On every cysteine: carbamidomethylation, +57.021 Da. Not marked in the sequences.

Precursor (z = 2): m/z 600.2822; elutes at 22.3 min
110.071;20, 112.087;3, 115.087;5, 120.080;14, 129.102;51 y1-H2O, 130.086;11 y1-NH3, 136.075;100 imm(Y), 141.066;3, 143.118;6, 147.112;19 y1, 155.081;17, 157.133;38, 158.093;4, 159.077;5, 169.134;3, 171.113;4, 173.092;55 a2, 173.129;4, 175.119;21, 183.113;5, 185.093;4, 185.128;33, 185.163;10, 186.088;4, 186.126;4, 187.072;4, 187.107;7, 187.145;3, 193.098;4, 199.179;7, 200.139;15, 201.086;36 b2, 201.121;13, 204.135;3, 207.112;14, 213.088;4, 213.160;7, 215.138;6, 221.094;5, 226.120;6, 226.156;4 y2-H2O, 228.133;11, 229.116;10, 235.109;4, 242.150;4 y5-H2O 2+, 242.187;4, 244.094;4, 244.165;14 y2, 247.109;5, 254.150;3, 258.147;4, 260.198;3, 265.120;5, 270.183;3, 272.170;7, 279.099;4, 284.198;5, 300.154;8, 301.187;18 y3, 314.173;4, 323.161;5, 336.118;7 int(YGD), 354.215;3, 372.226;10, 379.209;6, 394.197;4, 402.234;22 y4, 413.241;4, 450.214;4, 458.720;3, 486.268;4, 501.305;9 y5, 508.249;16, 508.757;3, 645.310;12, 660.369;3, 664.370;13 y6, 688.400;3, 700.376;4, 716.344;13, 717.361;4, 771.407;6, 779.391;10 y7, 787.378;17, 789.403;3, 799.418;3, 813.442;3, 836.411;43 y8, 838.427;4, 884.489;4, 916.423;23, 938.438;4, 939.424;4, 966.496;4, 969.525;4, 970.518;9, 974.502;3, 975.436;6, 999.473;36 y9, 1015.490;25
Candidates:
#1 AEYGDYVTGPK (very strong)
PTMs: none
Monoisotopic mass: 1198.5506 Da
Cleavages seen: 9 of 10
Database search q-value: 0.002
Peptide ends: one end was not made by the enzyme

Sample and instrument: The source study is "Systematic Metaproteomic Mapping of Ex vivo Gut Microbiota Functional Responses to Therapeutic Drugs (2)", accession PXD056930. Ex vivo fecal microbiota cultured with drugs; proteins trypsin-digested; label-free nanoLC-MS/MS on C18 tip column, 1 h gradient, Orbitrap Exploris 480, DDA top-15 HCD. Sample details: organism: human gut metagenome; material: feces (ex vivo cultured gut microbiota). Proteins were digested with trypsin. How were the spectra acquired? On Orbitrap Exploris 480, using HCD.